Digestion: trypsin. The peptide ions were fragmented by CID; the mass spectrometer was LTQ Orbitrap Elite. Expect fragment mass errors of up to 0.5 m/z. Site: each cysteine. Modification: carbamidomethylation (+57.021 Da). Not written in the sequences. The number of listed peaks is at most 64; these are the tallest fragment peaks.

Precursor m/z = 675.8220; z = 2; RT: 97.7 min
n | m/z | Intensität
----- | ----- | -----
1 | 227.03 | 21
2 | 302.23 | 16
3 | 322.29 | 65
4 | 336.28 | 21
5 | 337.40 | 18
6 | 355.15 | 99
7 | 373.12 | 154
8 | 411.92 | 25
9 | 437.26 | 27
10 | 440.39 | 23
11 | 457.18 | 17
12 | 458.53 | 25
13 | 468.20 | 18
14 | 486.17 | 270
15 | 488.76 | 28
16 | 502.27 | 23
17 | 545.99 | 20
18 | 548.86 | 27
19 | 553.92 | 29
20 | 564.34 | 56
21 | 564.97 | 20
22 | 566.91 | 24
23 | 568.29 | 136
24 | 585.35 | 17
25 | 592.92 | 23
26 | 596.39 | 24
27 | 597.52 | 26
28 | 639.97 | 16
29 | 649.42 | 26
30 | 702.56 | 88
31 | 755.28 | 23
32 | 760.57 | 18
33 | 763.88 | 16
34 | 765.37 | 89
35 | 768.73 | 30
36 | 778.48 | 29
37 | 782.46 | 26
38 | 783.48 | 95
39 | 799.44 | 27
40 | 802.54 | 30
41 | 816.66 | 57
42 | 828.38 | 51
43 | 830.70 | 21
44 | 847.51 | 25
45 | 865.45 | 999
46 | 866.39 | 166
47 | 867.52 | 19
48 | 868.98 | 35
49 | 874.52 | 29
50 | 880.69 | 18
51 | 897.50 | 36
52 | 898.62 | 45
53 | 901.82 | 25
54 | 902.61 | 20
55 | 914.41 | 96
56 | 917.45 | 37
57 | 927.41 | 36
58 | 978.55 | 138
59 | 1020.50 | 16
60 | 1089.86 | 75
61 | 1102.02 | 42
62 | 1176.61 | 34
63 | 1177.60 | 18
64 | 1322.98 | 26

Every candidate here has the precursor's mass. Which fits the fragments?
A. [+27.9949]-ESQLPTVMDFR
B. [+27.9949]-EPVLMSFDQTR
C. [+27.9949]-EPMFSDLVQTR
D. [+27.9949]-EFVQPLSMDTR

A fits best. The b and y ion matches total 13 for A, 3 for B, 3 for C and 2 for D.

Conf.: very likely, 85%
Fragment annotation:
y7 865.45
b4 486.17
y7 iso1 866.39
b3 373.12
y8 978.55
y4 568.29
b3-H2O 355.15
b8 914.41
b7 783.48
b7-H2O 765.37
y2 322.29
b8-NH3 897.50
y9²⁺ 553.92
y3 437.26
y10²⁺ 597.52
y5-H2O 649.42
y7-H2O 847.51
b2-H2O 227.03
b4-H2O 468.20